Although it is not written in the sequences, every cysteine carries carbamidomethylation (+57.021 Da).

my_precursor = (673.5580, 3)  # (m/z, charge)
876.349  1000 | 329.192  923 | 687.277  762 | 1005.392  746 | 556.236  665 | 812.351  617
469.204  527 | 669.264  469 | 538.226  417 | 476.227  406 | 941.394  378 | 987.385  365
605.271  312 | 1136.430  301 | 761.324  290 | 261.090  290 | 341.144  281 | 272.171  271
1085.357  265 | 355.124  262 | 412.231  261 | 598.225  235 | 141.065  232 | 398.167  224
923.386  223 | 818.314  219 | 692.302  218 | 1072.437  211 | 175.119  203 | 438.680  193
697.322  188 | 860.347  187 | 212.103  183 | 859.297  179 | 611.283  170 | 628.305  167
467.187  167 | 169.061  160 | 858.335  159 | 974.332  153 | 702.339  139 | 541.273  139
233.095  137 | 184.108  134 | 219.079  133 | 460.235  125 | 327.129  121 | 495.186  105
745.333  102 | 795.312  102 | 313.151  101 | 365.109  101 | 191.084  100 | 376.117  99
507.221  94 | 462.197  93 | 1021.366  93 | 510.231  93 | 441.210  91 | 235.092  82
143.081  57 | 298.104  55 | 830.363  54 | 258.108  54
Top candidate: AS(+79.97)AEGASMMEDS(+79.97)SEM(+15.99)GPR
Assignment confidence: probable, 95%
Modified residues: phosphorylation on S2, phosphorylation on S12 and oxidation on M15
Chemical formula: C70H117N21O38P2S3
Mass error: +0.8 ppm
Cleavages seen: 8 of 17
Assignments:
876.349 → y8-H3PO4
329.192 → y3
687.277 → b8-H3PO4
1005.392 → y9-H3PO4
556.236 → b7-H3PO4
469.204 → b6-H3PO4
476.227 → y4
605.271 → y5
1136.430 → y10-H3PO4
761.324 → y7-H3PO4
261.090 → int ME
341.144 → b4-H3PO4
272.171 → y2
1085.357 → y9-H2O
412.231 → y4-CH4SO
141.065 → b2-H3PO4
398.167 → b5-H3PO4
818.314 → b9-H3PO4
692.302 → y6
175.119 → y1
438.680 → y8-H3PO4^2+
212.103 → b3-H3PO4
859.297 → y7
628.305 → y6-CH4SO
974.332 → y8
541.273 → y5-CH4SO
233.095 → int ME-CO
219.079 → int SM
795.312 → y7-CH4SO
191.084 → int SM-CO
376.117 → int MED
258.108 → int AEG

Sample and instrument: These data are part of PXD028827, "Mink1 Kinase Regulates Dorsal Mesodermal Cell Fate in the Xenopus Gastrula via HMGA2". The sample derives from Xenopus tropicalis. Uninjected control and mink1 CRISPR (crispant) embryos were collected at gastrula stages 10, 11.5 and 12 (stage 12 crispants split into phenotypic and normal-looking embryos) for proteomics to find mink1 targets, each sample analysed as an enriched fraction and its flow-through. The sample: material: whole embryo lysate, soluble fraction; genotype: wild type; treatment: uninjected control; time: stage 12. Instrument used: LTQ Orbitrap Elite.